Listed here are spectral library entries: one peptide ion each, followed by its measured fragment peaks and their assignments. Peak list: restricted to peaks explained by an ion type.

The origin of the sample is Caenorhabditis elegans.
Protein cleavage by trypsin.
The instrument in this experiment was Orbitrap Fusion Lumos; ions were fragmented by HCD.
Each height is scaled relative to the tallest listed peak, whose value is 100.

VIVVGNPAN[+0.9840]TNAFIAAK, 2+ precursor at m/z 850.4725
mass=120.081, height=5 = immonium F
mass=129.103, height=15 = y1-H2O
mass=141.102, height=4 = int(PA-CO)
mass=147.113, height=7 = y1
mass=169.098, height=9 = int(PA)
mass=171.150, height=11 = int(VV-CO)
mass=185.165, height=42 = a2
mass=199.145, height=15 = int(VV)
mass=213.160, height=89 = b2
mass=256.167, height=9 = int(VVG)
mass=271.141, height=15 = int(VGN)
mass=289.188, height=22 = y3
mass=312.230, height=62 = b3
mass=369.253, height=14 = int(IVVG)
mass=370.208, height=11 = int(VVGN)
mass=385.173, height=13 = int(PAN[+0.9840]T)
mass=402.274, height=10 = y4
mass=411.300, height=7 = b4
mass=434.206, height=5 = int(TNAF)
mass=549.343, height=11 = y5
mass=559.799, height=16 = y11++
mass=560.300, height=22 = y11++ 13C
mass=570.258, height=7 = int(PAN[+0.9840]TNA)
mass=620.379, height=6 = y6
mass=734.420, height=13 = y7
mass=835.472, height=25 = y8
mass=950.496, height=53 = y9
mass=1021.531, height=15 = y10
mass=1101.572, height=7 = y11-NH3
mass=1118.586, height=100 = y11
mass=1232.617, height=13 = y12
mass=1289.658, height=42 = y13
mass=1388.716, height=14 = y14
Estimated probability: 99%